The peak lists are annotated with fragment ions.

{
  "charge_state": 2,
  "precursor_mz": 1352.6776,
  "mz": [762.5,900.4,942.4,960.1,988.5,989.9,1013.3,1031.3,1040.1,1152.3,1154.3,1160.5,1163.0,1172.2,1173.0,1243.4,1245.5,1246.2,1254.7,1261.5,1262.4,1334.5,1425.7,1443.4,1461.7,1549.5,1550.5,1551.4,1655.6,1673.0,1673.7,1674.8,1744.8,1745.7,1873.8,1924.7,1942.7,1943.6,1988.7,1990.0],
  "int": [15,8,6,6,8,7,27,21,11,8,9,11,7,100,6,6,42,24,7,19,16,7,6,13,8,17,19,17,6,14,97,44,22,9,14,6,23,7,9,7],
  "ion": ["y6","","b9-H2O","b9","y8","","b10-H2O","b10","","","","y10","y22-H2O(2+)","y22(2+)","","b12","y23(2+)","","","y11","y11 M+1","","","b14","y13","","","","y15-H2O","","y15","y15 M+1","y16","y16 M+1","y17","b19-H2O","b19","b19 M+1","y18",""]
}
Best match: ITFPGEADEAPDTVTGDIIFVLQQK
How sure: probable, 90%
PTMs: none
Elemental formula: C122H190N28O41
Theoretical neutral mass: 2703.3643 Da
Explained intensity: 76%
Backbone bonds with an ion: 11 of 24
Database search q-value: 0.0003
Protein: DnaJ like protein (Os03g0787300, A3ANE8)
Species: Oryza sativa
Order not fixed by the main ion series: I1-T2, P4-A7, P11-D12, T13-V14, G16-D17, F20-K25

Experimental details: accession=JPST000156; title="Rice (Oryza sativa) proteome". The sample was taken from Oryza sativa. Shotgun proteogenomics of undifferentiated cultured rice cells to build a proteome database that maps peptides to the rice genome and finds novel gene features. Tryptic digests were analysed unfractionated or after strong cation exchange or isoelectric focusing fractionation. Recorded for this sample: material: undifferentiated cultured cells; extract: tryptic digest; fraction: IEF fraction 1. Peptides were generated by digestion with trypsin. Note that the instrument was LTQ Orbitrap. Expect fragment mass errors of up to 0.5 m/z.